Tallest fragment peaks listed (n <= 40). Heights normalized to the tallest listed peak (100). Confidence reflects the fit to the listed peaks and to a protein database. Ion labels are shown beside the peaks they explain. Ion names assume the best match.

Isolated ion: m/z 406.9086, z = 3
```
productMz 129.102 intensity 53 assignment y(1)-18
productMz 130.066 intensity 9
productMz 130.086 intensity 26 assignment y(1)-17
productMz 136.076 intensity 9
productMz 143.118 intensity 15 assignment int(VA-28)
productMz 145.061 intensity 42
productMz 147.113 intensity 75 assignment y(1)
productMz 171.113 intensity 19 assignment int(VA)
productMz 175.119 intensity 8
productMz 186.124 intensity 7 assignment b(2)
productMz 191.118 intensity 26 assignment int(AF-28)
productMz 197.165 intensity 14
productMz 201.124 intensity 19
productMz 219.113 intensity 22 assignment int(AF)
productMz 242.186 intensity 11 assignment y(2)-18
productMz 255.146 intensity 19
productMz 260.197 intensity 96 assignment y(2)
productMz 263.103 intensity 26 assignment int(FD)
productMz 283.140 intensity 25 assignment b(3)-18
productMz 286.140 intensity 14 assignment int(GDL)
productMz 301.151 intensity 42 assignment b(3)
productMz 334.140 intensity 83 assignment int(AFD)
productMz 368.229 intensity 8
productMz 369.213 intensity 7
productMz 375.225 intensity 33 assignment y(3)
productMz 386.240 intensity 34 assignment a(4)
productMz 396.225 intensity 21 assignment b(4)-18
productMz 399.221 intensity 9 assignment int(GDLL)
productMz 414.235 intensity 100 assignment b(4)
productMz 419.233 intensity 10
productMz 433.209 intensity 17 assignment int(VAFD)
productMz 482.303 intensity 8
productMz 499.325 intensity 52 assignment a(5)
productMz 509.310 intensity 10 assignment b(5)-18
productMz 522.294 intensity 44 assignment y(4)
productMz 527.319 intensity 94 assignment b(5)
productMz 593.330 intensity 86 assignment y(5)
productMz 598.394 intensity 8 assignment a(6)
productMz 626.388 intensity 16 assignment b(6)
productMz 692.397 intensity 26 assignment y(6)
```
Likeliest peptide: KGDLLVAFDIK
Conf.: 99%
Competing matches: none close
Modifications: none
Chemical formula: C57H95N13O16
Monoisotopic mass: 1217.7020 Da
Measured neutral mass: 1217.704 Da
Residues whose order the peaks leave open: K1-G2

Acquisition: The sample was taken from Bombyx mori. Conditions of this sample: material: whole animal; time: egg, freshly laid (white); stage: egg. Digested with trypsin. Instrument used: Orbitrap Exploris 480. Fragmentation used: HCD.